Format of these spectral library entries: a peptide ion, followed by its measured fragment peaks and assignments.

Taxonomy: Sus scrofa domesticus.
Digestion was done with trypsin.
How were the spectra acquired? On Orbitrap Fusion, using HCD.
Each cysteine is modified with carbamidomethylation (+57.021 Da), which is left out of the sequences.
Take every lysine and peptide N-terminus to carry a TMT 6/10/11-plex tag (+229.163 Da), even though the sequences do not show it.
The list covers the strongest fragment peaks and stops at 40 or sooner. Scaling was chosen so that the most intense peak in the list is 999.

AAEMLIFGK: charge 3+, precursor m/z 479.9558
104.05 30 M immonium
120.08 615 F immonium
136.08 23
173.49 83
173.50 67
175.12 19
176.16 22
183.15 29
188.16 20
230.17 335 tag ion
233.16 24
248.18 35
273.21 49 a_1
301.21 94 b_1
329.24 27
343.25 27
344.25 32 a_2
358.23 42
372.24 166 b_2
376.28 234 y_1
416.23 31
429.27 87
432.29 22
433.30 775 y_2
442.32 28
473.29 133 a_3
489.36 27
490.32 56
500.29 34
501.29 999 b_3
528.33 65
580.36 584 y_3
604.33 173 a_4
631.33 41
632.33 987 b_4
693.45 79 y_4
717.42 131 a_5
745.41 400 b_5
826.49 34
858.49 40 b_6
Posterior probability: 0.99